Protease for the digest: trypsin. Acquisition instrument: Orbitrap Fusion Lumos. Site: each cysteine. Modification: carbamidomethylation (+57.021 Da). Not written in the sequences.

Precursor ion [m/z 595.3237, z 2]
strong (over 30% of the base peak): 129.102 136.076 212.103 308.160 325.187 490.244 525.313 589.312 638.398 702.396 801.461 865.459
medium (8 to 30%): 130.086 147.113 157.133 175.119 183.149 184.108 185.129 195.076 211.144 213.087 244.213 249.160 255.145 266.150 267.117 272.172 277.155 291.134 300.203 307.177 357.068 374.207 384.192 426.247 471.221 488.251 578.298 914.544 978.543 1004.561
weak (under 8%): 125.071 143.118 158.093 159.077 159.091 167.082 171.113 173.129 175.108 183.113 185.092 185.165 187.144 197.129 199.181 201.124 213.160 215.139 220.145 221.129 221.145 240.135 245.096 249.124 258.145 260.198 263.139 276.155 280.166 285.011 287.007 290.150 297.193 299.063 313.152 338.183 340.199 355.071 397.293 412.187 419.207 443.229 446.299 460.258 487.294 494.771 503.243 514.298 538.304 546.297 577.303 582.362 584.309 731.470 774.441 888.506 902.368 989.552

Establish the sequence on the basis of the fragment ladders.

From precursor m/z 595.3237 and charge 2+, the neutral mass comes to 1188.633 Da.

From the C-terminus, the y series, with water plus one proton (19.018) as its origin:
y1 175.119: +156.101 = R
y2 272.172: +97.053 = P
y3 419.207: +147.035 = M(+15.99)
y4 490.244: +71.037 = A
y5 589.312: +99.068 = V
y6 702.396: +113.084 = L/I
y7 865.459: +163.063 = Y
y8 978.543: +113.084 = L/I
Remainder from the last y ion to MH+: 211.10 = a gap that fits N + P (order open)

b ladder (N-terminus first), start = proton (1.007):
b2 212.103: +211.096 = a gap that fits N + P (order open)
b3 325.187: +113.084 = L/I
b4 488.251: +163.064 = Y

What the steps support is <211.096>LYLVAM(ox)PR; they leave the rest open. Mass does not tell L from I, so L stands for either.

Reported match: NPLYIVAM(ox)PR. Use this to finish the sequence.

- NP: calculated 211.096, observed 211.096
Whole peptide: calculated 1188.633 Da, measured 1188.633.

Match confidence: 99%
Peak annotations: 801.461 y7-CH4SO; 865.459 y7; 702.396 y6; 325.187 b3; 589.312 y5; 638.398 y6-CH4SO; 308.160 b3-NH3; 212.103 b2; 136.076 Imm-Y; 525.313 y5-CH4SO; 490.244 y4; 914.544 y8-CH4SO; 183.149 internal-PL-CO; 978.543 y8; 307.177 b3-H2O; 211.144 internal-PL; 195.076 b2-NH3; 184.108 a2; 249.160 internal-LY-CO; 255.145 y2-NH3; 272.172 y2; 488.251 b4; 374.207 internal-PLY; 471.221 b4-NH3; 277.155 internal-LY; 426.247 y4-CH4SO; 175.119 y1; 419.207 y3; 185.165 internal-IV-CO; 460.258 a4; 297.193 a3; 245.096 internal-M(ox)P; 584.309 b5-NH3; 171.113 internal-VA; 487.294 internal-PLYI; 538.304 y9++; 143.118 internal-VA-CO; 158.093 y1-NH3; 213.160 internal-IV